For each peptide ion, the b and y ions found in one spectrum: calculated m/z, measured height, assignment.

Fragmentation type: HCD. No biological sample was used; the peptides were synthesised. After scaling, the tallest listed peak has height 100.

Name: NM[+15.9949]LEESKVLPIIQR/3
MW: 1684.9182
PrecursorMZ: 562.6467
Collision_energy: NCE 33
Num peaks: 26
175.119 5 y1
262.086 20 b2
303.178 3 y2
313.703 21 y5^2+
370.245 2 y6^2+
375.170 4 b3
416.262 14 y3
424.695 3 b7^2+
474.229 2 b8^2+
483.827 1 y8^2+
504.212 3 b4
527.343 2 y9^2+
529.346 9 y4
591.864 2 y10^2+
626.398 100 y5
633.255 3 b5
656.385 6 y11^2+
712.927 11 y12^2+
720.287 3 b6
739.482 20 y6
786.445 1 y13^2+
838.551 13 y7
848.382 4 b7
947.450 6 b8
966.646 2 y8
1053.678 2 y9

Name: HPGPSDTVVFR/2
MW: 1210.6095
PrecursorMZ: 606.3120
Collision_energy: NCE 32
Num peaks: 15
175.119 11 y1
235.119 92 b2
292.140 3 b3
322.187 3 y2
421.256 5 y3
460.745 29 y8^2+
489.256 5 y9^2+
520.324 4 y4
537.783 72 y10^2+
621.372 27 y5
736.399 9 y6
823.431 11 y7
920.484 38 y8
977.505 100 y9
1074.558 38 y10

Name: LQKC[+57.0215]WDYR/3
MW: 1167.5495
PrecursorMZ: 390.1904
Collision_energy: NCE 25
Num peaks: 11
175.119 6 y1
242.150 7 b2
338.182 100 y2
400.163 11 y5^2+
416.195 1 b6^2+
453.209 24 y3
464.211 46 y6^2+
528.240 20 y7^2+
530.276 1 b4
639.289 20 y4
799.319 34 y5

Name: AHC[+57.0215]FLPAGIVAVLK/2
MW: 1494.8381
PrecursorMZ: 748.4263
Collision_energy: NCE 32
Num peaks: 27
147.113 13 y1
209.103 100 b2
260.197 13 y2
359.265 5 y3
369.134 47 b3
427.703 4 b8^2+
430.302 12 y4
484.245 11 b9^2+
516.202 27 b4
529.371 9 y5
533.779 12 b10^2+
569.297 4 b11^2+
629.286 28 b5
699.476 5 y7
712.908 10 y13^2+
770.513 3 y8
797.376 2 b7
854.398 10 b8
867.566 68 y9
967.482 16 b9
980.650 14 y10
1066.550 4 b10
1127.719 16 y11
1137.587 9 b11
1236.656 4 b12
1287.749 30 y12
1349.740 1 b13

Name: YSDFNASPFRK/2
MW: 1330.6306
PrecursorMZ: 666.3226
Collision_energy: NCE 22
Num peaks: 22
147.113 16 y1
251.103 28 b2
303.214 6 y2
366.130 55 b3
410.227 6 y7^2+
450.282 6 y3
483.761 100 y8^2+
513.198 13 b4
541.275 70 y9^2+
547.335 84 y4
584.791 71 y10^2+
593.270 19 b10^2+
627.241 16 b5
634.367 96 y5
698.278 37 b6
705.404 67 y6
785.310 17 b7
819.447 83 y7
966.516 38 y8
1081.542 34 y9
1168.575 13 y10
1185.532 13 b10